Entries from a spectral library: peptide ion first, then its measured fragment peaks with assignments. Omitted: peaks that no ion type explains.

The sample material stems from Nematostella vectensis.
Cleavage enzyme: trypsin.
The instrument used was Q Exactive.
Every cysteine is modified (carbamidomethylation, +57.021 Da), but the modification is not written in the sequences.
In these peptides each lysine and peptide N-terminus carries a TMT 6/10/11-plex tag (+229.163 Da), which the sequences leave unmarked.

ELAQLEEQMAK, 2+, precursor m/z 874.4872
* moz 101.07; rel 6; ion immonium Q
* moz 230.17; rel 100; ion tag ion
* moz 331.22; rel 22; ion a1
* moz 359.21; rel 70; ion b1
* moz 376.27; rel 51; ion y1
* moz 444.30; rel 15; ion a2
* moz 447.31; rel 33; ion y2
* moz 472.30; rel 41; ion b2
* moz 515.34; rel 5; ion a3
* moz 543.33; rel 50; ion b3
* moz 578.35; rel 25; ion y3
* moz 643.40; rel 11; ion a4
* moz 671.39; rel 64; ion b4
* moz 706.41; rel 28; ion y4
* moz 756.48; rel 6; ion a5
* moz 784.47; rel 28; ion b5
* moz 835.45; rel 21; ion y5
* moz 913.52; rel 31; ion b6
* moz 964.49; rel 33; ion y6
* moz 1042.56; rel 30; ion b7
* moz 1077.58; rel 30; ion y7
* moz 1142.62; rel 4; ion a8
* moz 1170.62; rel 27; ion b8
* moz 1188.61; rel 10; ion y8-NH3
* moz 1205.64; rel 19; ion y8
* moz 1276.67; rel 24; ion y9
* moz 1301.66; rel 15; ion b9
* moz 1372.70; rel 11; ion b10
* moz 1389.76; rel 21; ion y10
Chance of being right: 99%

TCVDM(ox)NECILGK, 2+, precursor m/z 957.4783
* moz 133.04; rel 5; ion immonium C(cam)
* moz 230.17; rel 100; ion tag ion
* moz 303.22; rel 13; ion a1
* moz 331.22; rel 32; ion b1
* moz 376.27; rel 32; ion y1
* moz 433.30; rel 82; ion y2
* moz 463.25; rel 11; ion a2
* moz 491.25; rel 33; ion b2
* moz 546.38; rel 54; ion y3
* moz 562.32; rel 28; ion a3
* moz 590.31; rel 19; ion b3
* moz 659.46; rel 16; ion y4
* moz 677.34; rel 18; ion a4
* moz 705.34; rel 91; ion b4
* moz 788.38; rel 9; ion b5-CH4SO
* moz 819.49; rel 24; ion y5
* moz 948.54; rel 9; ion y6
* moz 1031.46; rel 18; ion b7-CH4SO
* moz 1062.58; rel 15; ion y7
* moz 1095.46; rel 5; ion b7
* moz 1145.61; rel 38; ion y8-CH4SO
* moz 1191.49; rel 22; ion b8-CH4SO
* moz 1209.61; rel 5; ion y8
* moz 1255.49; rel 6; ion b8
* moz 1260.64; rel 18; ion y9-CH4SO
* moz 1304.57; rel 16; ion b9-CH4SO
* moz 1359.71; rel 7; ion y10-CH4SO
* moz 1417.66; rel 16; ion b10-CH4SO
* moz 1474.68; rel 6; ion b11-CH4SO
* moz 1519.74; rel 11; ion y11-CH4SO
Chance of being right: 99%

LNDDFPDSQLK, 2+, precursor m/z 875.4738
* moz 120.08; rel 2; ion immonium F
* moz 213.09; rel 4; ion int PD
* moz 230.08; rel 2; ion int ND
* moz 230.17; rel 100; ion tag ion
* moz 300.12; rel 2; ion int PDS
* moz 315.26; rel 20; ion a1
* moz 343.25; rel 27; ion b1
* moz 345.10; rel 2; ion int NDD
* moz 376.27; rel 50; ion y1
* moz 428.18; rel 4; ion int PDSQ
* moz 429.30; rel 3; ion a2
* moz 457.30; rel 13; ion b2
* moz 489.36; rel 22; ion y2
* moz 541.26; rel 2; ion int PDSQL
* moz 572.32; rel 45; ion b3
* moz 600.39; rel 2; ion y3-NH3
* moz 617.42; rel 8; ion y3
* moz 670.32; rel 3; ion b4-NH3
* moz 686.43; rel 2; ion y4-H2O
* moz 687.35; rel 95; ion b4
* moz 704.45; rel 55; ion y4
* moz 802.45; rel 2; ion y5-NH3
* moz 806.42; rel 10; ion a5
* moz 819.47; rel 6; ion y5
* moz 834.42; rel 31; ion b5
* moz 916.53; rel 45; ion y6
* moz 931.47; rel 2; ion b6
* moz 1045.59; rel 2; ion y7-H2O
* moz 1046.49; rel 31; ion b7
* moz 1063.59; rel 36; ion y7
* moz 1133.53; rel 5; ion b8
* moz 1178.62; rel 17; ion y8
* moz 1233.59; rel 3; ion a9
* moz 1243.57; rel 3; ion b9-H2O
* moz 1261.58; rel 9; ion b9
* moz 1293.64; rel 4; ion y9
* moz 1346.67; rel 2; ion a10
* moz 1374.67; rel 7; ion b10
* moz 1390.66; rel 2; ion y10-NH3
* moz 1407.69; rel 10; ion y10
Chance of being right: 99%

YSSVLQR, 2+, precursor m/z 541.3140
* moz 101.07; rel 16; ion immonium Q
* moz 112.09; rel 13; ion immonium R-NH3
* moz 136.08; rel 6; ion immonium Y
* moz 157.11; rel 4; ion y1-H2O
* moz 158.09; rel 15; ion y1-NH3
* moz 175.12; rel 100; ion y1
* moz 230.17; rel 80; ion tag ion
* moz 242.15; rel 10; ion int LQ
* moz 274.14; rel 3; ion int SSV
* moz 286.15; rel 17; ion y2-NH3
* moz 303.18; rel 6; ion y2
* moz 365.24; rel 11; ion a1
* moz 393.23; rel 16; ion b1
* moz 399.23; rel 8; ion y3-NH3
* moz 416.26; rel 4; ion y3
* moz 480.27; rel 8; ion b2
* moz 515.33; rel 3; ion y4
* moz 539.30; rel 5; ion a3
* moz 549.28; rel 9; ion b3-H2O
* moz 567.30; rel 40; ion b3
* moz 602.36; rel 4; ion y5
* moz 638.37; rel 23; ion a4
* moz 648.35; rel 10; ion b4-H2O
* moz 666.36; rel 76; ion b4
* moz 689.39; rel 23; ion y6
* moz 751.45; rel 5; ion a5
* moz 779.45; rel 38; ion b5
* moz 907.50; rel 6; ion b6
Chance of being right: 99%

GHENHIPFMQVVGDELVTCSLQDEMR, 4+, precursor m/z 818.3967
* moz 101.07; rel 8; ion immonium Q
* moz 102.05; rel 13; ion immonium E
* moz 104.05; rel 5; ion immonium M
* moz 110.07; rel 9; ion immonium H
* moz 120.08; rel 6; ion immonium F
* moz 133.04; rel 9; ion immonium C(cam)
* moz 158.09; rel 4; ion y1-NH3
* moz 173.06; rel 7; ion int GD
* moz 173.13; rel 9; ion int VT-CO
* moz 175.12; rel 25; ion y1
* moz 201.12; rel 9; ion int VT
* moz 217.13; rel 7; ion int PF-CO
* moz 230.17; rel 10; ion tag ion
* moz 245.08; rel 10; ion int DE
* moz 245.13; rel 16; ion int PF
* moz 248.07; rel 4; ion int CS
* moz 260.11; rel 4; ion int MQ
* moz 262.08; rel 7; ion int TC
* moz 272.12; rel 7; ion int VGD
* moz 302.10; rel 10; ion int GDE
* moz 306.16; rel 24; ion y2
* moz 376.17; rel 9; ion int PFM
* moz 401.17; rel 6; ion int VGDE
* moz 435.20; rel 22; ion y3
* moz 504.23; rel 23; ion int PFMQ
* moz 550.23; rel 17; ion y4
* moz 553.29; rel 7; ion b3
* moz 603.29; rel 15; ion int PFMQV
* moz 660.27; rel 4; ion y5-H2O
* moz 667.33; rel 10; ion b4
* moz 678.29; rel 26; ion y5
* moz 702.36; rel 7; ion int PFMQVV
* moz 776.40; rel 28; ion a5
* moz 791.37; rel 14; ion y6
* moz 804.39; rel 71; ion b5
* moz 878.40; rel 34; ion y7
* moz 889.48; rel 20; ion a6
* moz 917.48; rel 100; ion b6
* moz 1038.43; rel 32; ion y8
* moz 1139.48; rel 55; ion y9
* moz 1161.60; rel 25; ion b8
* moz 1238.55; rel 19; ion y10
* moz 1264.64; rel 4; ion a9
* moz 1292.64; rel 22; ion b9
* moz 1392.70; rel 8; ion a10
* moz 1420.69; rel 74; ion b10
* moz 1491.77; rel 11; ion a11
* moz 1502.74; rel 4; ion b11-NH3
* moz 1519.76; rel 55; ion b11
* moz 1618.83; rel 19; ion b12
* moz 1675.85; rel 5; ion b13
* moz 1790.88; rel 26; ion b14
* moz 1891.93; rel 5; ion a15
* moz 1919.92; rel 37; ion b15
* moz 2033.01; rel 8; ion b16
Chance of being right: 99%

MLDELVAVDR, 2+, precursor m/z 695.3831
* moz 102.05; rel 10; ion immonium E
* moz 104.05; rel 9; ion immonium M
* moz 112.09; rel 9; ion immonium R-NH3
* moz 158.09; rel 14; ion y1-NH3
* moz 175.12; rel 100; ion y1
* moz 230.17; rel 46; ion tag ion
* moz 273.12; rel 8; ion y2-NH3
* moz 333.21; rel 8; ion a1
* moz 361.21; rel 16; ion b1
* moz 474.29; rel 6; ion b2
* moz 559.32; rel 13; ion y5
* moz 589.32; rel 28; ion b3
* moz 672.40; rel 9; ion y6
* moz 686.37; rel 6; ion precursor-H2O^2+
* moz 718.36; rel 26; ion b4
* moz 801.45; rel 31; ion y7
* moz 831.45; rel 34; ion b5
* moz 916.47; rel 8; ion y8
* moz 930.51; rel 19; ion b6
* moz 1001.55; rel 12; ion b7
* moz 1029.55; rel 12; ion y9
* moz 1215.64; rel 10; ion b9
Chance of being right: 99%